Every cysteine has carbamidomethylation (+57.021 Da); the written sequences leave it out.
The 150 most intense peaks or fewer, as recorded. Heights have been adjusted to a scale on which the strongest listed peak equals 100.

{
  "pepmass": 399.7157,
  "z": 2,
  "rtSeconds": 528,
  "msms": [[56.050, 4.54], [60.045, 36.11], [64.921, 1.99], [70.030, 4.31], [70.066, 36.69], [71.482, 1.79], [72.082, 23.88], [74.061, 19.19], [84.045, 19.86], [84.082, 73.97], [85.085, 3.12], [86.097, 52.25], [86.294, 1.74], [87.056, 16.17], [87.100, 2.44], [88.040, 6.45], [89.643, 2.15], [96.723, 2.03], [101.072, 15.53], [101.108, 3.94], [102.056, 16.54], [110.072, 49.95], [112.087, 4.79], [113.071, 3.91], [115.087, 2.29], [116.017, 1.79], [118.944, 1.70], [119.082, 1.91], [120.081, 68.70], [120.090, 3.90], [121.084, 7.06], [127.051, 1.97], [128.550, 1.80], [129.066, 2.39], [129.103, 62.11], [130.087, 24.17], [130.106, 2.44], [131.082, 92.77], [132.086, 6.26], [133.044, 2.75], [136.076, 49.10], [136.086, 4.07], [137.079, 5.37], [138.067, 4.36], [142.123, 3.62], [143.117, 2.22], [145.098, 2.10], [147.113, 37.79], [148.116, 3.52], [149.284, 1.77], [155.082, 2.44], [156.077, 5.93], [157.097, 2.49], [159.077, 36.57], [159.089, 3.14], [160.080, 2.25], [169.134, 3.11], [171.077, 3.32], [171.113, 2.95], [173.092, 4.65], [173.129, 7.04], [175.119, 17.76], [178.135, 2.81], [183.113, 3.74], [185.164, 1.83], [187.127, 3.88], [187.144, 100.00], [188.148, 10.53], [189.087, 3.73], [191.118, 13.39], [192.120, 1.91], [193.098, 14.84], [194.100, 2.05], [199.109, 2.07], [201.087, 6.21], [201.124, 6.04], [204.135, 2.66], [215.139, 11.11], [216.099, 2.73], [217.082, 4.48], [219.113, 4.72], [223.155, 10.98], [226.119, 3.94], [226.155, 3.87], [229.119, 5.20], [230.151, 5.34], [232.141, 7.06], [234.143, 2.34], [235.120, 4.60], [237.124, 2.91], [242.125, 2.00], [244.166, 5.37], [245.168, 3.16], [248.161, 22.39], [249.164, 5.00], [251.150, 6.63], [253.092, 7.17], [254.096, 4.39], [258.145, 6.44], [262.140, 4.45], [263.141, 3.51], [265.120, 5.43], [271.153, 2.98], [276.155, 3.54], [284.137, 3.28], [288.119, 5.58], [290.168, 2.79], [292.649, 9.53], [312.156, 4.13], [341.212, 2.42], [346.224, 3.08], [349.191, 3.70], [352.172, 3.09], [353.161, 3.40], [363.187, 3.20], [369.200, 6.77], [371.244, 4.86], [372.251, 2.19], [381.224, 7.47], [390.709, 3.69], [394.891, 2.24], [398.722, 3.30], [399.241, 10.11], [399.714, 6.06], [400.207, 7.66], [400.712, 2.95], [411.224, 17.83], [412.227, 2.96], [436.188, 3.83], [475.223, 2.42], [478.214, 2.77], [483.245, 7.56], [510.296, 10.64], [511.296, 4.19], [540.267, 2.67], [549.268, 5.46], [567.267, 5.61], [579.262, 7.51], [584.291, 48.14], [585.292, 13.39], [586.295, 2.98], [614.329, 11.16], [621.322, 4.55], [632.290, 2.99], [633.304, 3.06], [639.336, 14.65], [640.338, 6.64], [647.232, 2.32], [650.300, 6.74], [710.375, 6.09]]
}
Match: TITNHGR, probability 85%
Modified residues: none | Calculated mass: 797.4144 Da | Cleavages seen: 6 of 6 | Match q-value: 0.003 | Peptide ends: one end was not made by the enzyme | Residues the ladder does not order: none
Identified fragments: 187.144 is a2, 86.097 is Imm-L/I, 110.072 is Imm-H, 584.291 is y5, 74.061 is a1, 175.119 is y1, 87.056 is Imm-N, 585.292 is y5 13C, 215.139 is b2, 188.148 is a2 13C, 292.649 is y5++, 483.245 is y4, 232.141 is y2, 369.200 is y3, 399.714 is precursor++, 567.267 is y5-NH3, 112.087 is Imm-R-NH3, 349.191 is y6++, 390.709 is precursor-H2O++, 284.137 is y5-NH3++, 352.172 is y3-NH3, 586.295 is y5 13C2, 87.100 is Imm-L/I 13C, 242.125 is y4++

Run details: Cleaved with trypsin. Fragmentation by HCD.